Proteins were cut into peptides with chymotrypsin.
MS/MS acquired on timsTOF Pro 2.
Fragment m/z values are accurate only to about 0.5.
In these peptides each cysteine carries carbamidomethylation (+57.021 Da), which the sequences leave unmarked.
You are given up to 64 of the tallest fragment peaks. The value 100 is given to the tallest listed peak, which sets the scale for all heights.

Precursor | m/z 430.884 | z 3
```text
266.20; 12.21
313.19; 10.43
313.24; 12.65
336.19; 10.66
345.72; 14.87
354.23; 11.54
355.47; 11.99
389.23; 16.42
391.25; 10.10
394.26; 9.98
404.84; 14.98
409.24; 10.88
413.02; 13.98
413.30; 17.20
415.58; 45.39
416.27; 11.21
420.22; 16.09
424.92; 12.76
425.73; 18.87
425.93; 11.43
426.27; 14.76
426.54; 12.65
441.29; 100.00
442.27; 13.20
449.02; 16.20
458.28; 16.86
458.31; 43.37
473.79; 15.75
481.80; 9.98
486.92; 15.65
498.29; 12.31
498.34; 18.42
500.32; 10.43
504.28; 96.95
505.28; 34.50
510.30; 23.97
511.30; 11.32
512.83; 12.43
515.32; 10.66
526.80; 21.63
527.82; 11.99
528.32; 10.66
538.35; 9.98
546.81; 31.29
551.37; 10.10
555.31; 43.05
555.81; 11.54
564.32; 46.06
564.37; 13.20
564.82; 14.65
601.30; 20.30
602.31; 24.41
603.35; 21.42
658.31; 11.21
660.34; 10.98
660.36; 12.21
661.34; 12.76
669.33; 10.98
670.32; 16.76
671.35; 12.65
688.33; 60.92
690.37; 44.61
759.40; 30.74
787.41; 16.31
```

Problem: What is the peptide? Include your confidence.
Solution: GRVAGCSVHKGY, probability 0.99

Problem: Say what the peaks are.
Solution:
504.28  y4
603.35  y5
690.37  y6
345.72  y6^2+
425.73  y7^2+
313.24  b3
441.29  b5
601.30  b6
688.33  b7
787.41  b8
394.26  b8^2+
526.80  b10^2+
555.31  b11^2+
442.27  b5 M+1
505.28  y4 M+1